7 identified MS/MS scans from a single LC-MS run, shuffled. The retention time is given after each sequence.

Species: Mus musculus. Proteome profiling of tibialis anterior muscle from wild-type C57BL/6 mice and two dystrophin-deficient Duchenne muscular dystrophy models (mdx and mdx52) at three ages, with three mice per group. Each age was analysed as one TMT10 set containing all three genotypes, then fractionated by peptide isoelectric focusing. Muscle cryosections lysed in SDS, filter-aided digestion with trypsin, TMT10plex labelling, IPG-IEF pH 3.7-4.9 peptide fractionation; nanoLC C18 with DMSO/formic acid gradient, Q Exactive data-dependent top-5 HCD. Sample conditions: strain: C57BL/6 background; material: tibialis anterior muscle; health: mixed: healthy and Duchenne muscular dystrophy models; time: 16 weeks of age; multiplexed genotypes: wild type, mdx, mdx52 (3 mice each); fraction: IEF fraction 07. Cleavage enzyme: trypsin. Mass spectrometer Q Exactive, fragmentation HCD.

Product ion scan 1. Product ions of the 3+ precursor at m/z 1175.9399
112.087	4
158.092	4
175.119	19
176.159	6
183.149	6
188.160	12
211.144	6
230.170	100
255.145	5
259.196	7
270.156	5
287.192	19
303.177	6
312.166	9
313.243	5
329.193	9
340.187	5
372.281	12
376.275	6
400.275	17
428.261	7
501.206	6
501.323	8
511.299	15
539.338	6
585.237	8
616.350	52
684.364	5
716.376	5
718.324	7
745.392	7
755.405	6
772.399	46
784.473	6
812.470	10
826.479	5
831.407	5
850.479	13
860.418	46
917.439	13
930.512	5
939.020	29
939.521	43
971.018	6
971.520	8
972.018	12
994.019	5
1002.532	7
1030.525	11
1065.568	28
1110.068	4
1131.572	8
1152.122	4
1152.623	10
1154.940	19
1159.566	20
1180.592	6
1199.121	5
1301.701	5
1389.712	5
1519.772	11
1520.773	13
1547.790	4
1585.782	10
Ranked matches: {"(tmt)-GLTDEDGLEPTIDK(tmt)PLEDSQPLEM(ox)VGPR": "almost certain"}
Labelled peaks:
y1: 175.12
y3: 329.19
y4: 428.26
y15(2+): 971.02
b1: 287.19
b2: 400.28
b3: 501.32
b4: 616.35
b5: 745.39
b6: 860.42
b7: 917.44
b8: 1030.53
b9: 1159.57
b13: 1585.78
b14(2+): 972.02
b18(2+): 1199.12
y1-NH3: 158.09
y2-NH3: 255.15
y3-NH3: 312.17
y5-CH4SO: 511.30
y8-CH4SO: 850.48
y10-CH4SO: 1065.57
y11-CH4SO: 1180.59
y14-CH4SO: 1519.77
y15-CH4SO(2+): 939.02
a1: 259.20
a2: 372.28
a8: 1002.53
a9: 1131.57
internal-LEP: 340.19
internal-PTIDK(tmt): 784.47
imm(R-NH3): 112.09
cleaved tag: 230.17
y15-CH4SO(2+) 13C: 939.52
y15(2+) 13C: 971.52
y14-CH4SO 13C: 1520.77
Eluted at 52.8 min

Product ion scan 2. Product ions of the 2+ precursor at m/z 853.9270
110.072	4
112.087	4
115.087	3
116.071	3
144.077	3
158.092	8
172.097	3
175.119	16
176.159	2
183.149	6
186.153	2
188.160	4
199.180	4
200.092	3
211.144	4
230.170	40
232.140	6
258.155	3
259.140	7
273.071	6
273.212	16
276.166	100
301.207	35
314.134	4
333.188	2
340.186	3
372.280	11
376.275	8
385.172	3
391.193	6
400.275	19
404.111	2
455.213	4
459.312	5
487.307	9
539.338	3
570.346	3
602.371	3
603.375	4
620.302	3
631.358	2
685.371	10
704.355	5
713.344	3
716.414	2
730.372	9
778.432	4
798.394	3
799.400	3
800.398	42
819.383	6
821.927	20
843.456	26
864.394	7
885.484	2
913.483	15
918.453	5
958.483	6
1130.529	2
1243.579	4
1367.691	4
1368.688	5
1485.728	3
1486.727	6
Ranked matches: {"(tmt)-AVSM(ox)DDIPIEDTR": "almost certain"}
Labelled peaks:
y1: 175.12
y2: 276.17
y3: 391.19
y6: 730.37
y7: 843.46
y8: 958.48
b1: 301.21
b2: 400.28
b3: 487.31
b6: 864.39
y1-NH3: 158.09
y2-H2O: 258.16
y2-NH3: 259.14
y6-NH3: 713.34
y11-CH4SO: 1243.58
b4-CH4SO: 570.35
b5-CH4SO: 685.37
b6-CH4SO: 800.40
b7-CH4SO: 913.48
b11-CH4SO: 1367.69
a1: 273.21
a2: 372.28
a3: 459.31
prec-CH4SO(2+): 821.93
internal-IP-CO: 183.15
internal-IP: 211.14
internal-PIE: 340.19
internal-PIED: 455.21
imm(R-NH3): 112.09
cleaved tag: 230.17
b11-CH4SO 13C: 1368.69
Eluted at 40.4 min

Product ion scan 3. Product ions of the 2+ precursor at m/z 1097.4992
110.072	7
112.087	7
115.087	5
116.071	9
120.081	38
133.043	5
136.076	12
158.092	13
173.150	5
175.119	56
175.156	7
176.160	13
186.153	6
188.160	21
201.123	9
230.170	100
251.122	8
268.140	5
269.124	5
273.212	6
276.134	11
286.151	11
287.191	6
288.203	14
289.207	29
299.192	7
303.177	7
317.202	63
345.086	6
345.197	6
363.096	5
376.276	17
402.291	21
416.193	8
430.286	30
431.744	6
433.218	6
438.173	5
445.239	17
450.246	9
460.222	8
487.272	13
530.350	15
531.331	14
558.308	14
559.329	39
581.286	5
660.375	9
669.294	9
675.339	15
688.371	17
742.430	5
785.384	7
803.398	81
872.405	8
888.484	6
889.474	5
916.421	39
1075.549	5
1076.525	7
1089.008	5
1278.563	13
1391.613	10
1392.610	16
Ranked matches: {"(tmt)-SLEEDIC(cam)SDTSFMFQR": "almost certain"}
Labelled peaks:
y1: 175.12
y2: 303.18
y3: 450.25
y4: 581.29
y11: 1391.61
b1: 317.20
b2: 430.29
b3: 559.33
b4: 688.37
b5: 803.40
b9: 1278.56
y1-NH3: 158.09
y2-NH3: 286.15
y3-NH3: 433.22
b5-H2O: 785.38
a1: 289.21
a2: 402.29
a3: 531.33
a4: 660.38
internal-FQ: 276.13
internal-C(cam)SD-H2O: 345.09
internal-C(cam)SD: 363.10
imm(R-NH3): 112.09
imm(F): 120.08
imm(C(cam)): 133.04
cleaved tag: 230.17
y11 13C: 1392.61
Eluted at 56.4 min

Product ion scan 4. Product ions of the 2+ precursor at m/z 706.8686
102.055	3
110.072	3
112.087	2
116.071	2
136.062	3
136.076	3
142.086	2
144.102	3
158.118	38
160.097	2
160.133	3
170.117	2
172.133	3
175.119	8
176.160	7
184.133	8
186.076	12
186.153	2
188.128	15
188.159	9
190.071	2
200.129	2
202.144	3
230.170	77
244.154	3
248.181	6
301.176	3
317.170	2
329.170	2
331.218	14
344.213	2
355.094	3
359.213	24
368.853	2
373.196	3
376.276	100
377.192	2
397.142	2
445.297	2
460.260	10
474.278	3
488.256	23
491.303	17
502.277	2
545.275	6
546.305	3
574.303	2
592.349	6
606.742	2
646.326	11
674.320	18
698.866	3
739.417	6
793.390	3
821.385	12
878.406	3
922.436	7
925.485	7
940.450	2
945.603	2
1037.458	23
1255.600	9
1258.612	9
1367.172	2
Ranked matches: {"(tmt)-EEGEFTDK(tmt)": "almost certain"}
Labelled peaks:
y1: 376.28
y2: 491.30
y3: 592.35
y4: 739.42
y6: 925.49
b1: 359.21
b2: 488.26
b3: 545.28
b4: 674.32
b5: 821.39
b6: 922.44
b7: 1037.46
y2-NH3: 474.28
a1: 331.22
a2: 460.26
a4: 646.33
a5: 793.39
imm(E): 102.06
cleaved tag: 230.17
Eluted at 30.6 min

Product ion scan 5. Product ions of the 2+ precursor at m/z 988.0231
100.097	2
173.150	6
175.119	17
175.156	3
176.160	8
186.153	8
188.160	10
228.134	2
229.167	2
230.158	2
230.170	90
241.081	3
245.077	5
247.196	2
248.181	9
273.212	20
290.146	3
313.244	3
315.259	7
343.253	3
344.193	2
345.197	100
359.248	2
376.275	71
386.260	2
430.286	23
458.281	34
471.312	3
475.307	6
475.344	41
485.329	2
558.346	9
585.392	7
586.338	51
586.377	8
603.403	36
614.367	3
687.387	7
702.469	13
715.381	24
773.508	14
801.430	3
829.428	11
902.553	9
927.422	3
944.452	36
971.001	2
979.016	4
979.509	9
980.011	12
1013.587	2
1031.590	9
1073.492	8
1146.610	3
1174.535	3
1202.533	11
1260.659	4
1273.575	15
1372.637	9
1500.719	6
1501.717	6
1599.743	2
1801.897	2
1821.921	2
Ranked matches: {"(tmt)-DIQENDEEAVQVK(tmt)": "almost certain"}
Labelled peaks:
y1: 376.28
y2: 475.34
y3: 603.40
y4: 702.47
y5: 773.51
y6: 902.55
y7: 1031.59
y8: 1146.61
y9: 1260.66
b1: 345.20
b2: 458.28
b3: 586.34
b4: 715.38
b5: 829.43
b6: 944.45
b7: 1073.49
b8: 1202.53
b9: 1273.58
b10: 1372.64
y1-NH3: 359.25
y3-H2O: 585.39
y3-NH3: 586.38
y7-H2O: 1013.59
b6-NH3: 927.42
a2: 430.29
a3: 558.35
a4: 687.39
a5: 801.43
a8: 1174.54
prec-H2O(2+): 979.02
prec-NH3(2+): 979.51
internal-VQ: 228.13
internal-DE: 245.08
cleaved tag: 230.17
prec-NH3(2+) 13C: 980.01
Eluted at 37.9 min

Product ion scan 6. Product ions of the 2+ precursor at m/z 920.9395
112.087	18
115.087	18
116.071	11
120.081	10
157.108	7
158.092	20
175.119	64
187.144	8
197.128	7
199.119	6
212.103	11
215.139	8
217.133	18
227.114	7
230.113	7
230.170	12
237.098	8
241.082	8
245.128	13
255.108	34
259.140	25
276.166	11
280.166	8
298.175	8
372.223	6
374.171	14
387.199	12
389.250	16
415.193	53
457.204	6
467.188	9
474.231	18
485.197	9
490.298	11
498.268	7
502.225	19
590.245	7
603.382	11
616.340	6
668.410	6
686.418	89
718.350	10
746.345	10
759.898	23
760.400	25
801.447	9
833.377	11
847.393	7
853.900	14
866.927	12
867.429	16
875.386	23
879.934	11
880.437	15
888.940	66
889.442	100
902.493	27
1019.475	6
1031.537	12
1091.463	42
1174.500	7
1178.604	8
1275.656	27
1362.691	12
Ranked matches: {"(ac)-TDRSPFETDM(ox)LTLTR": "almost certain"}
Labelled peaks:
y1: 175.12
y2: 276.17
y3: 389.25
y4: 490.30
y5: 603.38
b3: 415.19
b4: 502.23
b6: 746.35
b7: 875.39
b9: 1091.46
y1-H2O: 157.11
y1-NH3: 158.09
y2-NH3: 259.14
y3-NH3: 372.22
y6-CH4SO: 686.42
y7-CH4SO: 801.45
y8-CH4SO: 902.49
y9-CH4SO: 1031.54
y10-CH4SO: 1178.60
y11-CH4SO: 1275.66
y12-CH4SO: 1362.69
b2-H2O: 241.08
b4-NH3: 485.20
b10-CH4SO: 1174.50
a1: 116.07
a3: 387.20
a4: 474.23
a6: 718.35
a7: 847.39
prec-CH4SO(2+): 888.94
internal-PFE: 374.17
internal-PFETD: 590.25
imm(R-NH3): 112.09
imm(F): 120.08
prec-CH4SO(2+) 13C: 889.44
Eluted at 48.7 min

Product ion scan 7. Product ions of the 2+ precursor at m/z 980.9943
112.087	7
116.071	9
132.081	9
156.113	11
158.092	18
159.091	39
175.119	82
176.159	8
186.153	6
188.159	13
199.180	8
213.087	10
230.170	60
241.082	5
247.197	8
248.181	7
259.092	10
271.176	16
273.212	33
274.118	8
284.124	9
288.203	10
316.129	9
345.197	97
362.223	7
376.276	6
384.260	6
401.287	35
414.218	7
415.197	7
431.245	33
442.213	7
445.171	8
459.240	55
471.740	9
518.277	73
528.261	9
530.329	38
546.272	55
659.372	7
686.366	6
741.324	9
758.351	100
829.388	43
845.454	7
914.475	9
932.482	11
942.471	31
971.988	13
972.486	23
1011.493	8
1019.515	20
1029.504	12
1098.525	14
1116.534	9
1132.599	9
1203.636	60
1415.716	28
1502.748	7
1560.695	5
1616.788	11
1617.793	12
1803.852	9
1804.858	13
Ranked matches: {"(tmt)-DNSPDALSSWEELLR": "almost certain"}
Labelled peaks:
y1: 175.12
y2: 288.20
y3: 401.29
y4: 530.33
y5: 659.37
y6: 845.45
y7: 932.48
y8: 1019.52
y9: 1132.60
y10: 1203.64
y12: 1415.72
y13: 1502.75
y14: 1616.79
b1: 345.20
b2: 459.24
b3: 546.27
b5: 758.35
b6: 829.39
b7: 942.47
b8: 1029.50
b9: 1116.53
b12: 1560.70
y1-NH3: 158.09
y2-NH3: 271.18
y3-NH3: 384.26
y7-H2O: 914.48
b2-NH3: 442.21
b3-H2O: 528.26
b5-NH3: 741.32
b8-H2O: 1011.49
b9-H2O: 1098.53
a2: 431.25
a3: 518.28
prec-H2O(2+): 971.99
prec-NH3(2+): 972.49
internal-PD: 213.09
internal-EE-H2O: 241.08
internal-EE: 259.09
internal-SW: 274.12
internal-PDA: 284.12
internal-WE: 316.13
internal-WEE: 445.17
imm(R-NH3): 112.09
imm(W): 159.09
cleaved tag: 230.17
y14 13C: 1617.79
Eluted at 59.2 min